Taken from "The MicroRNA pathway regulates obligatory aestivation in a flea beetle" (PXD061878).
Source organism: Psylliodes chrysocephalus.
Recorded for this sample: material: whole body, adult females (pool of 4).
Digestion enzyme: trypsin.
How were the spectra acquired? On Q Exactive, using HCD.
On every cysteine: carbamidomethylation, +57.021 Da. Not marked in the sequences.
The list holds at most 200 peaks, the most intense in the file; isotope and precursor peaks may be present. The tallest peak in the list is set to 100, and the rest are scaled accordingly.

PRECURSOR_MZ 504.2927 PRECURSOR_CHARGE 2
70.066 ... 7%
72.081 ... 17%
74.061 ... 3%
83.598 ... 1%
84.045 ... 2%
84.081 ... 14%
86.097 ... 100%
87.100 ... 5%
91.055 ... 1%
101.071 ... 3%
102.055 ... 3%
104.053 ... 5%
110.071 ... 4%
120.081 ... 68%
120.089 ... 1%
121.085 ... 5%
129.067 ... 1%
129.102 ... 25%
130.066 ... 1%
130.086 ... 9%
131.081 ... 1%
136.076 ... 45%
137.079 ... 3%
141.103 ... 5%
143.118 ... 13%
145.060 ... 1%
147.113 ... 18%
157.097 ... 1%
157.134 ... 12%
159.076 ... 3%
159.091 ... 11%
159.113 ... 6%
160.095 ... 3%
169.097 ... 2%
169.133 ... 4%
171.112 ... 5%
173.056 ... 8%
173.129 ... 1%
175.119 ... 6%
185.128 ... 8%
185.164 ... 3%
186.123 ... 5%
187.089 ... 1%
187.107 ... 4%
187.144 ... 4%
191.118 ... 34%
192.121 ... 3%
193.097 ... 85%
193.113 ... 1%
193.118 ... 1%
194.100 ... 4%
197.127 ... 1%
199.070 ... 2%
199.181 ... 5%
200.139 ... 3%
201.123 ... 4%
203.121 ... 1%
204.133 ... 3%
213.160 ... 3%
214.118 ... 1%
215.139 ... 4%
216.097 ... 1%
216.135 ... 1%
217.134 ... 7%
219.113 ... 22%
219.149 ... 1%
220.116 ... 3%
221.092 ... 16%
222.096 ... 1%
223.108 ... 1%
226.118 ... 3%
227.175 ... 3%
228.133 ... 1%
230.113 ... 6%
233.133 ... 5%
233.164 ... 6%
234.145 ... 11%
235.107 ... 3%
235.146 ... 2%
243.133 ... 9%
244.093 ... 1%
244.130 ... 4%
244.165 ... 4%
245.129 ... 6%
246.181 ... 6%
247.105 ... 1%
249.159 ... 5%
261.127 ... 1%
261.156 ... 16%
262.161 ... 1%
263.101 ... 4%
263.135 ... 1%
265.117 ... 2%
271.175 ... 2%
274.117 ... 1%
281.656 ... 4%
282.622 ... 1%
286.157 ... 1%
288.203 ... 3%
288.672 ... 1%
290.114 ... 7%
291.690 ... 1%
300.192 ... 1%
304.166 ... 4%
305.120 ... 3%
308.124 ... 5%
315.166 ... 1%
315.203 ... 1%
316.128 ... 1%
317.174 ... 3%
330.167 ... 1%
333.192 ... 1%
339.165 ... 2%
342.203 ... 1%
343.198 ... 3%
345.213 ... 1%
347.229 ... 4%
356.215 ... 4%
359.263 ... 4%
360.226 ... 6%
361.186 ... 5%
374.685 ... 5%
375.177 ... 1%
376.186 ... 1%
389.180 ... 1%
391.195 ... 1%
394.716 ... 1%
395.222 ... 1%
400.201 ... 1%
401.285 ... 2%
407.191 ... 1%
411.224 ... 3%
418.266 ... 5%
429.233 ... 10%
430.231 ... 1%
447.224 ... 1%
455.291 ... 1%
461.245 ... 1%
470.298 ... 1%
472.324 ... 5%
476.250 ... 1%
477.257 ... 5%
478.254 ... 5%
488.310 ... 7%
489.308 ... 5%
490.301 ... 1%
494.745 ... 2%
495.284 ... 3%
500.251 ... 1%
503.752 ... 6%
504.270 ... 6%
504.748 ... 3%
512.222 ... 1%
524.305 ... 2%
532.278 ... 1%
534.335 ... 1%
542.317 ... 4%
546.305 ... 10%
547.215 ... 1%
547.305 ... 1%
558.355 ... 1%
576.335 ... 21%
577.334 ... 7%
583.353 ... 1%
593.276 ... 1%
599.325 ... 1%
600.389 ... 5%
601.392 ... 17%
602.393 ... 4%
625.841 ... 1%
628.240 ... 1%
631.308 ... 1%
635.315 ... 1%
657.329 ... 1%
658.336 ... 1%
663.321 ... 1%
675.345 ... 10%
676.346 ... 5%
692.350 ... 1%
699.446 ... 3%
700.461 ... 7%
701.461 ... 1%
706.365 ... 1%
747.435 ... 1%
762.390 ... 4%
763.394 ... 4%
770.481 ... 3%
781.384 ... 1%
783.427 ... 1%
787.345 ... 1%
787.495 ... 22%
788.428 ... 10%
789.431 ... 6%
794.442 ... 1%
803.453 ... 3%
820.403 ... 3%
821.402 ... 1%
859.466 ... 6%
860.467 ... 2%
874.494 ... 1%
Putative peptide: GYSVLEIVK (confidence 99%)
Modifications: none | Chemical formula: C47H78N10O14 | Precursor mass error: +0.9 ppm | Bonds covered: 7 of 8 | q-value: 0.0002 | Neutral mass: 1006.571 Da | Residues the ladder does not order: G1-Y2
Identified fragments: 147.113 y1 +K, 246.181 y2 +V, 359.263 y3 +I, 488.310 y4 +E, 601.392 y5 +L, 700.461 y6 +V, 787.495 y7 +S, 221.092 b2 +GY, 308.124 b3 +S, 407.191 b4 +V, 129.102 y1-H2O, 130.086 y1-NH3, 470.298 y4-H2O, 290.114 b3-H2O, 389.180 b4-H2O, 631.308 b6-H2O, 193.097 a2, 495.284 precursor-H2O++, 300.192 SVL internal, 342.203 VLE internal, 429.233 SVLE internal, 72.081 V immonium, 84.045 E-H2O immonium, 84.081 K-NH3 immonium, 86.097 L/I immonium, 102.055 E immonium, 136.076 Y immonium, 87.100 L/I immonium isotope, 137.079 Y immonium isotope, 194.100 a2 isotope, 222.096 b2 isotope, 602.393 y5 isotope, 701.461 y6 isotope